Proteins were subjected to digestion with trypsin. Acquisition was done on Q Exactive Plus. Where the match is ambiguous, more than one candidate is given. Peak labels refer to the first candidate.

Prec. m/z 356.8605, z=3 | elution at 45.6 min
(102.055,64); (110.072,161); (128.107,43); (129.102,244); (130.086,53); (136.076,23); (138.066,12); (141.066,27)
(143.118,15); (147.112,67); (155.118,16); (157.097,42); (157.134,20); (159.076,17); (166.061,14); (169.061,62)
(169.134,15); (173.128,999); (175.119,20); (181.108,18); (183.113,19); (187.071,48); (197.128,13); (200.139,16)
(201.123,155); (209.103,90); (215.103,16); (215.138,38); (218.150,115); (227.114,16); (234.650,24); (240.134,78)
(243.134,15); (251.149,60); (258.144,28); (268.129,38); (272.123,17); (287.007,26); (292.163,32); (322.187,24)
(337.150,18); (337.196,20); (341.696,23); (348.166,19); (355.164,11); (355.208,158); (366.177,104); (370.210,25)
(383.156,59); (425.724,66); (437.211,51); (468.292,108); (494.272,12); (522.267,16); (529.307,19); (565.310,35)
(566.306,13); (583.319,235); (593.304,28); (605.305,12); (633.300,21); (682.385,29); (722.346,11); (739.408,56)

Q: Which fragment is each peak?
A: 147.112 is y1+ +K; 218.150 is y2+ +A; 355.208 is y3+ +H; 468.292 is y4+ +L; 234.650 is y4++; 583.319 is y5+ +D; 292.163 is y5++; 682.385 is y6+ +V; 341.696 is y6++; 739.408 is y7+ +G; 370.210 is y7++; 201.123 is b2+ +SL; 129.102 is y1-H2O+; 130.086 is y1-NH3+; 200.139 is y2-H2O+; 337.196 is y3-H2O+; 565.310 is y5-H2O+; 425.724 is y8-H2O++; 183.113 is b2-H2O+; 173.128 is a2+; 157.097 is int GV; 159.076 is int EG-CO; 169.061 is int EG-H2O; 181.108 is int HA-CO; 187.071 is int EG; 209.103 is int HA; 215.103 is int VD; 215.138 is int LE-CO; 243.134 is int LE; 251.149 is int LH; 272.123 is int GVD; 322.187 is int LHA; 366.177 is int DLH; 437.211 is int DLHA; 102.055 is imm. E; 110.072 is imm. H

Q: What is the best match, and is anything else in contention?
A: SLEGVDLHAK
Confidence: 99%
Competing matches: n/a

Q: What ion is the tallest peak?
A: It is a2+ at m/z 173.128: the first 2 residues (SL), charge 1+, minus CO.

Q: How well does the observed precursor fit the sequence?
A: The deviation from the calculated m/z of 356.8610 is -1.4 ppm.